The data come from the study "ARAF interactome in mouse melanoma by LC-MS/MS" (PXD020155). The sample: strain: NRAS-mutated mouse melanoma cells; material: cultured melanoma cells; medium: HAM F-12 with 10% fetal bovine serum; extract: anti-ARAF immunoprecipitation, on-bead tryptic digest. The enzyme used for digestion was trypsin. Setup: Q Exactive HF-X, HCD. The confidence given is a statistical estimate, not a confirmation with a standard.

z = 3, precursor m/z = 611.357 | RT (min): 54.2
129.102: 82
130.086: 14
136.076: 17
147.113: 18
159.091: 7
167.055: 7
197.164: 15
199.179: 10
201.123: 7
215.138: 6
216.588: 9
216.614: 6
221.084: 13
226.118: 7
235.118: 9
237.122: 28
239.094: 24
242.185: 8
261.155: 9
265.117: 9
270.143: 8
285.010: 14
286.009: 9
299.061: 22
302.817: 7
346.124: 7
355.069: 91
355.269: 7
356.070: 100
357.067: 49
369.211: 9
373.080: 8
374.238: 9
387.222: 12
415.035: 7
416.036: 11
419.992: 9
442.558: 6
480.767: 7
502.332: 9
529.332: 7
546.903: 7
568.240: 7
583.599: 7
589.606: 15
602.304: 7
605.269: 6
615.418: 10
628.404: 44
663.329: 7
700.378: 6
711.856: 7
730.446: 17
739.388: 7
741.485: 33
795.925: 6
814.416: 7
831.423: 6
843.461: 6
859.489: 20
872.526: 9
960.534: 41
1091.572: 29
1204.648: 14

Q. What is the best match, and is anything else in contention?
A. KIISSVIMTEDIKLNK
Confidence: firm

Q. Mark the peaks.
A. 147.113 = y1 +K | 261.155 = y2 +N | 374.238 = y3 +L | 502.332 = y4 +K | 615.418 = y5 +I | 730.446 = y6 +D | 859.489 = y7 +E | 960.534 = y8 +T | 480.767 = y8^2+ | 1091.572 = y9 +M | 1204.648 = y10 +I | 739.388 = y13^2+ +SSV | 242.185 = b2 +KI | 355.269 = b3 +I | 529.332 = b5 +SS | 628.404 = b6 +V | 741.485 = b7 +I | 872.526 = b8 +M | 129.102 = y1-H2O | 130.086 = y1-NH3 | 346.124 = int. TED | 387.222 = int. ISSV

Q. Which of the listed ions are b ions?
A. b2, b3, b5, b6, b7 and b8.

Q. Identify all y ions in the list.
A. y1, y2, y3, y4, y5, y6, y7, y8, y9, y10 and y13.

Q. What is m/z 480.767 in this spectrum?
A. The ion y8^2+ accounts for m/z 480.767: the last 8 residues (TEDIKLNK), charge 2+.